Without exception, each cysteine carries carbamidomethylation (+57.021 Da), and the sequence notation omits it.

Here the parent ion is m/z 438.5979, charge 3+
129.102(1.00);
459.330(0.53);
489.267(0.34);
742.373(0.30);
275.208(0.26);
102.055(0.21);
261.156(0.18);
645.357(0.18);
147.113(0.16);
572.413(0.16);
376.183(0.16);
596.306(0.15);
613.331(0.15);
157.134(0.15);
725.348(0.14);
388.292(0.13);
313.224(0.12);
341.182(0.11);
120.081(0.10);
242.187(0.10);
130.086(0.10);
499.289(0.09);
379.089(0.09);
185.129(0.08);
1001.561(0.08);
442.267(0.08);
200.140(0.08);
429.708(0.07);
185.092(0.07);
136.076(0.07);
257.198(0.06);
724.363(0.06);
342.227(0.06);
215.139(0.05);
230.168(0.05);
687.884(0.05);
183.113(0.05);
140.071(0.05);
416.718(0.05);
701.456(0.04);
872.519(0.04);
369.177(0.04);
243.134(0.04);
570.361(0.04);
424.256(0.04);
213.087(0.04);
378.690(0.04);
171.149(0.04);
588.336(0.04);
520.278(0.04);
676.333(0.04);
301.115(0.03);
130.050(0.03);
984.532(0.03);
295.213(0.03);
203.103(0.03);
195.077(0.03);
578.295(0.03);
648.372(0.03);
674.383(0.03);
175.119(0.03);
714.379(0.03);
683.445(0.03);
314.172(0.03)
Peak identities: nothing assigned
Candidate: no reliable match
Precursor neutral mass: 1312.772 Da

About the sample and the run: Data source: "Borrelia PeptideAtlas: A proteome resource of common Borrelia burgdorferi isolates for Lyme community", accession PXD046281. Sample: Borreliella burgdorferi. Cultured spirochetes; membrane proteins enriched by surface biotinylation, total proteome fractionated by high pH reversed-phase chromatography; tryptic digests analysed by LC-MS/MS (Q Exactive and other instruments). Conditions of this sample: run type: fraction series; strain: B31-5A4; extract: total proteome, high pH reversed-phase fractionation; fraction: fraction 4.